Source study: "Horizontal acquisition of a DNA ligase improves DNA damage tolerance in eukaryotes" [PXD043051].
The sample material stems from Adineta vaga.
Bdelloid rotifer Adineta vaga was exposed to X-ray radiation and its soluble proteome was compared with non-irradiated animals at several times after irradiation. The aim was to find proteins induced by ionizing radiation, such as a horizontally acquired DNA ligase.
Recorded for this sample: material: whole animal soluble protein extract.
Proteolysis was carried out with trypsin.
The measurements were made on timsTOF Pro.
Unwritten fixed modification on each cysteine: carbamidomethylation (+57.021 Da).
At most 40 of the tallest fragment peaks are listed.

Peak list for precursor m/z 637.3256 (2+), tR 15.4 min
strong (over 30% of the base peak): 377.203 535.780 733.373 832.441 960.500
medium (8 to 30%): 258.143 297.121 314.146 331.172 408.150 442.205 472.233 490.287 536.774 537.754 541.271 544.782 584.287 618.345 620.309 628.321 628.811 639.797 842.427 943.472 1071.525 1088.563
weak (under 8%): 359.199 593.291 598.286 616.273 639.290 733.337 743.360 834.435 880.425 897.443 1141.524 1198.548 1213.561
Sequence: ANQQVDQITEK (99%)
Modified residues: none; Error: +4.4 ppm; Intensity explained: 76%; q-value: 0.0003; Neutral mass: 1272.637 Da; Residues whose order the peaks leave open: A1-N2, T9-K11
Identified fragments: 377.203 [y(3)] | 490.287 [y(4)] | 618.345 [y(5)] | 733.373 [y(6)] | 832.441 [y(7)] | 960.500 [y(8)] | 1088.563 [y(9)] | 544.782 [y(9)^2] | 314.146 [b(3)] | 442.205 [b(4)] | 541.271 [b(5)] | 897.443 [b(8)] | 258.143 [y(2)-H2O] | 943.472 [y(8)-NH3] | 1071.525 [y(9)-NH3] | 535.780 [y(9)-H2O^2] | 593.291 [y(10)-NH3^2] | 297.121 [b(3)-NH3] | 628.321 [p-H2O^2] | 628.811 [p-NH3^2]